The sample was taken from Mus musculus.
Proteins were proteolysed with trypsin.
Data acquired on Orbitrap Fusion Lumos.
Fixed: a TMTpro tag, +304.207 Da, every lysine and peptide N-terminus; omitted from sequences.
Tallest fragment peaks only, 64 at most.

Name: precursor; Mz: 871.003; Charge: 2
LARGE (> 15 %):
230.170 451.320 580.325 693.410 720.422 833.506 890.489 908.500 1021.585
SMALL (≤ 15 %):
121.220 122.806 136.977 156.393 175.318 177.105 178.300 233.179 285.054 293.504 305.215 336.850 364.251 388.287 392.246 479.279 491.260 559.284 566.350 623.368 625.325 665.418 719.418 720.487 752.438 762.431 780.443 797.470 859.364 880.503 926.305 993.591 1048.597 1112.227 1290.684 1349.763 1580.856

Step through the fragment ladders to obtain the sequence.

Neutral precursor mass: 1739.991 Da, from m/z 871.003 at charge 2+.

The y series goes from the C-terminus, and its starting value is water plus a proton (19.018):
y1 451.320: +432.302 = K(+304.21)
y2 566.350: +115.030 = D
y3 623.368: +57.018 = G
y4 720.422: +97.054 = P
y5 833.506: +113.084 = L/I
y7 1048.597: +215.091 = tentatively N + T, or Q + S, order unknown
y? 1349.763: +301.166 = an unassigned stretch
Delta (MH+ - last y): 391.24 = S with the terminal +304.21

Start at 1.007 (a proton) and follow the b series from the N-terminus:
b1 392.246: +391.239 = S with the terminal +304.21
b2 479.279: +87.033 = S
b3 580.325: +101.046 = T
b4 693.410: +113.085 = L/I
b5 780.443: +87.033 = S
b6 908.500: +128.057 = Q
b7 1021.585: +113.085 = L/I
b? 1290.684: +269.099 = an unassigned stretch
(MH+ - H2O) less the final b ion: 432.30 = K(+304.21)

Spectrum assigned to SSTLSQLPGDK (calc. 1739.991 Da). These steps cannot tell L from I.

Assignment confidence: 99%
Annotation:
mz,ion
305.215,whole tag
364.251,a1
392.246,b1
451.320,y1
479.279,b2
566.350,y2
580.325,b3
623.368,y3
665.418,a4
693.410,b4
720.422,y4
762.431,b5-H2O
780.443,b5
833.506,y5
880.503,a6
890.489,b6-H2O
908.500,b6
993.591,a7
1021.585,b7
1048.597,y7
1290.684,b10
1349.763,y10